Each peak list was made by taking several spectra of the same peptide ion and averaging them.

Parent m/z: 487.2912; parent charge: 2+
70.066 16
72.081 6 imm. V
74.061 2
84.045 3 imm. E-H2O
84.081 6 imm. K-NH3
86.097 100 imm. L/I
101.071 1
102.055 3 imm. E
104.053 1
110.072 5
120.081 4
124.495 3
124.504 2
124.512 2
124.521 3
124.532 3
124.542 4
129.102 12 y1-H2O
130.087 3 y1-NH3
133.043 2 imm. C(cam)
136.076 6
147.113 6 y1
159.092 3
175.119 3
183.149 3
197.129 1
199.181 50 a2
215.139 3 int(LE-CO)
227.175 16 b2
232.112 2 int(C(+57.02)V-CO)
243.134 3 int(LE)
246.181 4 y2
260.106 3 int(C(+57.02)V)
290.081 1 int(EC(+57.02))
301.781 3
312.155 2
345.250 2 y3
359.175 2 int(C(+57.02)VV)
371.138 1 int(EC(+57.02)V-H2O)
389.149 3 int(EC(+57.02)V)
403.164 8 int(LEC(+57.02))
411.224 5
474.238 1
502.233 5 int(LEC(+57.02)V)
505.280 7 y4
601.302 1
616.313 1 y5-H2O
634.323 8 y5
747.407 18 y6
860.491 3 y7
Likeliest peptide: LLLEC(+57.02)VVK (0.99)
Mods: carbamidomethylation on C5; Chemical formula: C44H80N10O12S; Monoisotopic mass: 972.5678 Da; Share of listed intensity explained: 78%; Protein match: Relaxosome protein TraM (traM, P10026); Residues: 69-76; Protein's organism: Escherichia coli; Residues whose order the peaks leave open: none

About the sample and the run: The sample material stems from Escherichia coli. Peptides were fragmented with HCD.